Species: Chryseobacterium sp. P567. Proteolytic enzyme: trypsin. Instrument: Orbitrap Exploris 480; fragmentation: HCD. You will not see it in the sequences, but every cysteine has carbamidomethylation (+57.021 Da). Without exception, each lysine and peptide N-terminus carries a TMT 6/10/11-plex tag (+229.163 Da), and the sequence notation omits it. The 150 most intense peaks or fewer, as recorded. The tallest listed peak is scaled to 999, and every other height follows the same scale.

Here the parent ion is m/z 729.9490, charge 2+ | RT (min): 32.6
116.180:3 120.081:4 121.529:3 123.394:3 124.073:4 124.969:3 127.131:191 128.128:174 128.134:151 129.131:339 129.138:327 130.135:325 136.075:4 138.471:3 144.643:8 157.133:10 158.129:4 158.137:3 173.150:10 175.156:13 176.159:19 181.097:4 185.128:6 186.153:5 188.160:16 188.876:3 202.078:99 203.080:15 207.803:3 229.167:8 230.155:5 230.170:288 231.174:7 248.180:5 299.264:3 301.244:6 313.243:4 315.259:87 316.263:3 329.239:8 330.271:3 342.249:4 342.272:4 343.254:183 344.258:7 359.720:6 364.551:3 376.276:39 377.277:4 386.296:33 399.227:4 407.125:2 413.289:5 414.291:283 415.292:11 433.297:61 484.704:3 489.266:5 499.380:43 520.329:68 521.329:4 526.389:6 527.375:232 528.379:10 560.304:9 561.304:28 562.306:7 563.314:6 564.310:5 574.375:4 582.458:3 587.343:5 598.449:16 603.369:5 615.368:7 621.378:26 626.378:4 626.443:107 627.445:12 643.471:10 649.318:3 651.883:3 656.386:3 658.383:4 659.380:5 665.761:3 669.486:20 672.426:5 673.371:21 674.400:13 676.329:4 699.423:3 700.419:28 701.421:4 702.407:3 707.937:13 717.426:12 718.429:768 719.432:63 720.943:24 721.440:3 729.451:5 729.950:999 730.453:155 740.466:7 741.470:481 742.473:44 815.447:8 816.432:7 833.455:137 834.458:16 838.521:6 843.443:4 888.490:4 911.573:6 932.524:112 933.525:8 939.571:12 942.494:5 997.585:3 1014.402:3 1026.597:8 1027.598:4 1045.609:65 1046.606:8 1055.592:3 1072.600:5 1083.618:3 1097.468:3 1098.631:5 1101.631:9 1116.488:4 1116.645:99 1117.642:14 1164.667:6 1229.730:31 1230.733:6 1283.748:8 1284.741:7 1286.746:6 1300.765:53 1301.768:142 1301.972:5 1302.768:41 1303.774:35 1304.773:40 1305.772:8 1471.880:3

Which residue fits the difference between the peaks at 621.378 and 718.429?
The observed gap, 97.051, agrees with the residue mass of proline (P), 97.053.

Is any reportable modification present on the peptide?
Negative.

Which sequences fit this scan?
- LAIVDPTSGK (confidence 99%)

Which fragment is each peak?
y(1) at 376.276, y(2) at 433.297, y(3) at 520.329, y(4) at 621.378, y(5) at 718.429, y(5) 2+ at 359.720, y(6) at 833.455, y(7) at 932.524, y(8) at 1045.609, y(9) at 1116.645, b(1) at 343.254, b(2) at 414.291, b(3) at 527.375, b(4) at 626.443, b(5) at 741.470, b(6) at 838.521, b(7) at 939.571, b(8) at 1026.597, b(9) at 1083.618, y(4)-H2O at 603.369, y(5)-H2O at 700.419, y(6)-H2O at 815.447, y(6)-NH3 at 816.432, y(9)-H2O at 1098.631, a(1) at 315.259, a(2) at 386.296, a(3) at 499.380, a(4) at 598.449, a(7) at 911.573, precursor-H2O 2+ at 720.943, precursor 2+ at 729.950, internal-AI-CO at 157.133, internal-AI at 185.128, internal-AIVD at 399.227, tag ion at 230.170, tag reporter at 127.131, tag reporter at 128.128, tag reporter at 128.134, tag reporter at 129.131, tag reporter at 129.138, tag reporter at 130.135, internal-AI-CO iso1 at 158.137, tag ion iso1 at 231.174, a(1) iso1 at 316.263, b(1) iso1 at 344.258, y(1) iso1 at 377.277, b(2) iso1 at 415.292, y(3) iso1 at 521.329, b(3) iso1 at 528.379, b(4) iso1 at 627.445, y(5)-H2O iso1 at 701.421, y(5) iso1 at 719.432, precursor-H2O 2+ iso1 at 721.440, precursor 2+ iso1 at 730.453, b(5) iso1 at 742.473, y(6) iso1 at 834.458, y(7) iso1 at 933.525, b(8) iso1 at 1027.598, y(8) iso1 at 1046.606, y(9) iso1 at 1117.642

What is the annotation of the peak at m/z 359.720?
You are looking at y(5) 2+ at m/z 359.720, which corresponds to the last 5 residues (PTSGK), charge 2+.

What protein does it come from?
asparagine synthase (glutamine-hydrolyzing) (EG352_20065, A0AAD0YZP2, Chryseobacterium indologenes), residues 51 to 60 (other genes whose proteins hold it: 3).

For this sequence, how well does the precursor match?
The error is -1.7 ppm, given a calculated m/z of 729.9502.

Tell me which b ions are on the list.
b1, b2, b3, b4, b5, b6, b7, b8 and b9.